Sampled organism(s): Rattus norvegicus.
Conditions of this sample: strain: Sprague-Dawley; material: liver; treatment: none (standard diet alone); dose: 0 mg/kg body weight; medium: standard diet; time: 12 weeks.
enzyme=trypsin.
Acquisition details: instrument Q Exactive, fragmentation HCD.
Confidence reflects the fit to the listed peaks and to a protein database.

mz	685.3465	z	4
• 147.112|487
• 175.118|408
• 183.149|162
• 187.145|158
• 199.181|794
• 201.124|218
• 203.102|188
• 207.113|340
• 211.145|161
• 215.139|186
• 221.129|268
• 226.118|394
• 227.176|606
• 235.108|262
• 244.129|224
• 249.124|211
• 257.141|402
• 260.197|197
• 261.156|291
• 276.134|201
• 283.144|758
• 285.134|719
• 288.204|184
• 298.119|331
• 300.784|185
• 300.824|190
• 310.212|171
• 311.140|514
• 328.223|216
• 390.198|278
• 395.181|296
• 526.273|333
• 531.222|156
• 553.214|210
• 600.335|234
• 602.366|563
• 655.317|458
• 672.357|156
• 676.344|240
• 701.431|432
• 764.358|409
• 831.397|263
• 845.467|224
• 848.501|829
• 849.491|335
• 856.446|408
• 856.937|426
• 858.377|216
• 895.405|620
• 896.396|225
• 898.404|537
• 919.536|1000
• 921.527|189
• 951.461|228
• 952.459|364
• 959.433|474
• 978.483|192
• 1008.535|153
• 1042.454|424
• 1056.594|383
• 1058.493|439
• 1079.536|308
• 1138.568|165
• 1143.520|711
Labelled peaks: 175.118 y1, 602.366 y5, 701.431 y6, 848.501 y7, 919.536 y8, 1056.594 y9, 856.446 y15++, 285.134 b2, 526.273 b4, 655.317 b5, 898.404 b7, 395.181 b3-H2O, 257.141 a2
Proposed sequence: HFQLEQDKPEEQTAHAFVNVLTR as its M+1 isotope
Posterior probability: 0.70
Lower-ranked matches: HFQLEQDKPEEQ(deam)TAHAFVNVLTR 0.20
The extra dalton could be deamidation or an isotope peak.
Source protein: Fatty acid synthase (Fasn, P12785) | Neutral mass: 2737.357 Da (M+1 peak)